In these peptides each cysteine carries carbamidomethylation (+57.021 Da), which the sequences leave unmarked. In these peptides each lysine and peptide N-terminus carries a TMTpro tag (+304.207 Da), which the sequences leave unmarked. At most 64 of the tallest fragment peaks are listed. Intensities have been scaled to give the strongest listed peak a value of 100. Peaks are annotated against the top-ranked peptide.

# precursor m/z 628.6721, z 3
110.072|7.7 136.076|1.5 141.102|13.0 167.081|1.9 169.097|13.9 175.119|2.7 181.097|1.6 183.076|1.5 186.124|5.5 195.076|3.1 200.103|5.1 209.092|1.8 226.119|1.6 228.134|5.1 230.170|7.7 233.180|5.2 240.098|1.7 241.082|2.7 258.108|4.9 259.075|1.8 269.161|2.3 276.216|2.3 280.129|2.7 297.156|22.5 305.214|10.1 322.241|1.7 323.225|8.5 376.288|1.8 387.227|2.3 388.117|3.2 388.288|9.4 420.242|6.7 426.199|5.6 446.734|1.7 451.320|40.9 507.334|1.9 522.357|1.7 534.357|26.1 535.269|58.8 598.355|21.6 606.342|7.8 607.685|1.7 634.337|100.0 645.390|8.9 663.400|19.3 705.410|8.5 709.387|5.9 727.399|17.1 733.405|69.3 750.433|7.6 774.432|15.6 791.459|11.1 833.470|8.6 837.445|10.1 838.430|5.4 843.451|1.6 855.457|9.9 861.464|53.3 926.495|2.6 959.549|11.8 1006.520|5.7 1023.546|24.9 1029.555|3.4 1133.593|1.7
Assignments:
int PA-CO: 141.102
int PA: 169.097
int AQ: 200.103
int QP: 226.119
int VQ: 228.134
int QE-H2O: 240.098
int QE: 258.108
int QPA: 297.156
intact tag: 305.214
b(1): 420.242
int PAQE: 426.199
y(1): 451.320
y(2)-CH4SO: 534.357
b(2): 535.269
y(2): 598.355
a(3): 606.342
b(3): 634.337
y(3)-CH4SO: 663.400
a(4): 705.410
y(3)-H2O: 709.387
y(3): 727.399
b(4): 733.405
y(4)-CH4SO: 791.459
a(5): 833.470
y(4)-H2O: 837.445
y(4)-NH3: 838.430
b(5)-H2O: 843.451
y(4): 855.457
b(5): 861.464
y(5): 926.495
y(6)-CH4SO: 959.549
y(6)-NH3: 1006.520
y(6): 1023.546
b(7): 1029.555
y(7)-H2O: 1133.593
Leading candidate: DDVVQPAQEM[Oxidation]K [0.99]
Modified residues: oxidation on M10
Chemical formula: C68[13C]14H136N16[15N]4O27S
Explained intensity: 84%
Bond coverage: 10 of 10
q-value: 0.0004
From protein: Collagen alpha-3(VI) chain isoform X1 (COL6A3, A0A9F5IM57)
Neutral mass: 1882.994 Da
Residues the ladder does not order: none

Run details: The sample was obtained from Python bivittatus. Recorded for this sample: material: heart ventricle tissue; mixed: pooled feeding timepoints (TMT multiplex). Enzymatic digestion was performed using trypsin. Mass spectrometer used: Q Exactive HF-X. Peaks come from MaxQuant's processed lists, in which most multiply charged fragments are given as 1+.